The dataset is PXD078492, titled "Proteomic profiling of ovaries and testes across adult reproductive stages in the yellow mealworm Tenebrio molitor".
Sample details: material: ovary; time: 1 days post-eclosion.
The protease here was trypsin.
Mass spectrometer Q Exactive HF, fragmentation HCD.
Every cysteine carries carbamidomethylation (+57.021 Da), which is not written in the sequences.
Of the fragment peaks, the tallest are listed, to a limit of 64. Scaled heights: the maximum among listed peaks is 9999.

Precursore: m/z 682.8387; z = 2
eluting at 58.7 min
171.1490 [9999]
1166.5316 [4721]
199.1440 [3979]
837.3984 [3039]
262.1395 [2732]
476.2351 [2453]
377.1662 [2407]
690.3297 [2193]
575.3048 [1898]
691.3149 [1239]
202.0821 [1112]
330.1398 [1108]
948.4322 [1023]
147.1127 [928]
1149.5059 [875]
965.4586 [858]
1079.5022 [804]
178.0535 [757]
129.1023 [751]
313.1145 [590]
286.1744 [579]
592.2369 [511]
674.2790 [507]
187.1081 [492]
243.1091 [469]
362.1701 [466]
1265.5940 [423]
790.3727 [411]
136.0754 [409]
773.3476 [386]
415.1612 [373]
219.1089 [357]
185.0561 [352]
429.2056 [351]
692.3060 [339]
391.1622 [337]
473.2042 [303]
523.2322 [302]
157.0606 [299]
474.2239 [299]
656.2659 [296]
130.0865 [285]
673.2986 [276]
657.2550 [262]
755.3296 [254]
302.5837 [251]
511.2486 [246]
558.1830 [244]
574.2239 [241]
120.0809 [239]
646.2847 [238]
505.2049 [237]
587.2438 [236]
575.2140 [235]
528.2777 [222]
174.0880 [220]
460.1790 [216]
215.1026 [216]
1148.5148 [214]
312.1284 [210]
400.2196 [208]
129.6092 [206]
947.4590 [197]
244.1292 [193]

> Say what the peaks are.
147.1127 -> y1 +K; 262.1395 -> y2 +D; 377.1662 -> y3 +D; 476.2351 -> y4 +V; 575.3048 -> y5 +V; 690.3297 -> y6 +D; 837.3984 -> y7 +F; 965.4586 -> y8 +Q; 1079.5022 -> y9 +N; 1166.5316 -> y10 +S; 1265.5940 -> y11 +V; 199.1440 -> b2 +VV; 286.1744 -> b3 +S; 400.2196 -> b4 +N; 528.2777 -> b5 +Q; 790.3727 -> b7 +FD; 129.1023 -> y1-H2O; 130.0865 -> y1-NH3; 244.1292 -> y2-H2O; 673.2986 -> y6-NH3; 948.4322 -> y8-NH3; 474.2239 -> y8-H2O^2+; 1148.5148 -> y10-H2O; 1149.5059 -> y10-NH3; 511.2486 -> b5-NH3; 773.3476 -> b7-NH3; 171.1490 -> a2; 174.0880 -> int. SN-CO; 187.1081 -> int. VS; 202.0821 -> int. SN; 215.1026 -> int. DV; 243.1091 -> int. NQ; 312.1284 -> int. SNQ-H2O; 330.1398 -> int. SNQ; 362.1701 -> int. FDV; 391.1622 -> int. QFD; 429.2056 -> int. VSNQ; 505.2049 -> int. NQFD; 120.0809 -> Imm-F

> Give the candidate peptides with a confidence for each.
VVSNQFDVVDDK, 99%

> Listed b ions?
b2, b3, b4, b5 and b7.

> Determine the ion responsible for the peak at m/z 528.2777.
The identity of the m/z 528.2777 peak is b5: the first 5 residues (VVSNQ), charge 1+.

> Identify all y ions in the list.
y1, y2, y3, y4, y5, y6, y7, y8, y9, y10 and y11.

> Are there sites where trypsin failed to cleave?
None were missed.